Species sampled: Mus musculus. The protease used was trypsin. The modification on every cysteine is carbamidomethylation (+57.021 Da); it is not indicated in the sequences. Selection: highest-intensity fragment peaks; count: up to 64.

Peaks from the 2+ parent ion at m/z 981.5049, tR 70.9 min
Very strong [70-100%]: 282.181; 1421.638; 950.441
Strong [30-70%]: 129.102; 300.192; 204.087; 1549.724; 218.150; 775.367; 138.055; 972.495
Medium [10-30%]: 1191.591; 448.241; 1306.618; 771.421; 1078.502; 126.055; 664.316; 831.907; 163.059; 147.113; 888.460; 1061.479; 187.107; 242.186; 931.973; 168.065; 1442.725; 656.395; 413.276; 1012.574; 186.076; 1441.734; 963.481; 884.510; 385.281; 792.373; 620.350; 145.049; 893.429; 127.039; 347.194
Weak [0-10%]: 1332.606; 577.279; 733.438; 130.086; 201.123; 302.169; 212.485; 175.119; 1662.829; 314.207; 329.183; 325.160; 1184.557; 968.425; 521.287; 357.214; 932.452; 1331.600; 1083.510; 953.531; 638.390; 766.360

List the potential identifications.
- VSLLKDDLQGTQSETEAK 0.99

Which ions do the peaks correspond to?
ion	m/z
y1	147.113
y2	218.150
y3	347.194
y4	448.241
y5	577.279
y6	664.316
y7	792.373
y8	893.429
y9	950.441
y10	1078.502
y11	1191.591
y12	1306.618
y13	1421.638
y14	1549.724
y14²⁺	775.367
y15	1662.829
y15²⁺	831.907
y16²⁺	888.460
y17²⁺	931.973
b2	187.107
b3	300.192
b4	413.276
b6	656.395
b7	771.421
b8	884.510
b9	1012.574
y1-H2O	129.102
y1-NH3	130.086
y2-NH3	201.123
y3-H2O	329.183
y10-NH3	1061.479
y14-H2O²⁺	766.360
b3-H2O	282.181
b6-H2O	638.390
a4	385.281
prec-H2O²⁺	972.495
int. LK	242.186
int. SLL	314.207
int. LKD	357.214

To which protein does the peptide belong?
Sarcolemmal membrane-associated protein (Slmap, Q3URD3), residues 496 to 513.

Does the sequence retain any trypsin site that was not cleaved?
Missed sites: 1, after K5.